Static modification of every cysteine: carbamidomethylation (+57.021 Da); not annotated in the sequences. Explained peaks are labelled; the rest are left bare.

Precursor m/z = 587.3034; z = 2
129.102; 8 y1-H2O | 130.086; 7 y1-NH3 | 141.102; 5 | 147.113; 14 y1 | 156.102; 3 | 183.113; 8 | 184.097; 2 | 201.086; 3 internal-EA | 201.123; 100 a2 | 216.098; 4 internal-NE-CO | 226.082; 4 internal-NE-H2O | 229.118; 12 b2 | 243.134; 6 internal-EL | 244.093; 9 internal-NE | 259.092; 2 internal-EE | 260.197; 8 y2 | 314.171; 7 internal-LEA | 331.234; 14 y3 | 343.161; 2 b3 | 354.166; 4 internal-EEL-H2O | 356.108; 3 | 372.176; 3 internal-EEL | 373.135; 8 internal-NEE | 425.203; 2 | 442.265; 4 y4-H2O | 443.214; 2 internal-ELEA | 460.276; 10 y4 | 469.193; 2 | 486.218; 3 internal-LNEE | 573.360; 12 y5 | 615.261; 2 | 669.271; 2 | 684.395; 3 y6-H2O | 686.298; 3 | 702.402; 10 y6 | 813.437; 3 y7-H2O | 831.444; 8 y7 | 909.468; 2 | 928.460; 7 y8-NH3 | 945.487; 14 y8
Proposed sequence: DLNEELEALK (confidence 99%)
Mods: none; Chemical formula: C50H84N12O20; Error: -0.2 ppm; Share of listed intensity explained: 89%; Residues the ladder does not order: D1-L2

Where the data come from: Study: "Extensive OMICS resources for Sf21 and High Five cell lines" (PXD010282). Species listed for the study: Spodoptera frugiperda and Trichoplusia ni. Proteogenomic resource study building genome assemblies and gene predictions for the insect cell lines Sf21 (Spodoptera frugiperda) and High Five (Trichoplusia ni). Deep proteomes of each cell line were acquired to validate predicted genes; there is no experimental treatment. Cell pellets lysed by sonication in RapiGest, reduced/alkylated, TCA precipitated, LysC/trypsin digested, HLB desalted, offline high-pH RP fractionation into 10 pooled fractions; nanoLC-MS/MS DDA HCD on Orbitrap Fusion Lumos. Conditions of this sample: strain: Sf21; material: cells; extract: tryptic peptides, high pH reversed-phase prefractionated; method: MaxQuant Andromeda peak list, HCD FTMS. Digestion was done with trypsin. Processing: isotope clusters collapsed and converted to charge 1; other peaks left as measured.